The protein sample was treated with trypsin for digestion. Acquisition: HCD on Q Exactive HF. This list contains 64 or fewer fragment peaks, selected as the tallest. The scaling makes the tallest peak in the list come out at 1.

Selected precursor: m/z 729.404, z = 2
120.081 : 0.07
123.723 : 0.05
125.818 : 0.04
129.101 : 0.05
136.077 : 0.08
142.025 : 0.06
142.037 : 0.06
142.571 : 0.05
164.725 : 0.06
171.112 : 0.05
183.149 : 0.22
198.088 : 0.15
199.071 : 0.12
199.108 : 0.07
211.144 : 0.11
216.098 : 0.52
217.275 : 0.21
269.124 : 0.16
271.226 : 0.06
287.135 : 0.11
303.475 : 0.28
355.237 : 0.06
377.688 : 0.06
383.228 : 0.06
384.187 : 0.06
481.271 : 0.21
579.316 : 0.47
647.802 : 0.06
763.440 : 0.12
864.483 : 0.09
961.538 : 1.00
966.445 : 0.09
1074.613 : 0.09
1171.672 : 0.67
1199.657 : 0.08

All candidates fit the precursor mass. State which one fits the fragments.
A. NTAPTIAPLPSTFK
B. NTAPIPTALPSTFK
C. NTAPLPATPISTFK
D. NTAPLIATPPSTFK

B, i.e. NTAPIPTALPSTFK. Match counts for b and y ions: 6 for A, 10 for B, 8 for C and 8 for D.

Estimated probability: 99%
Ion assignments: y9 961.538; y11 1171.672; b2 216.098; y5 579.316; internal PI-28 183.149; y9^2+ 481.271; b3-18 269.124; b2-18 198.088; y7 763.440; b2-17 199.071; internal PI 211.144; b3 287.135; y10 1074.613; y8 864.483; Imm-F 120.081; internal PT 199.108; b4 384.187; internal TAPI 383.228; y1-18 129.101; internal PT-28 171.112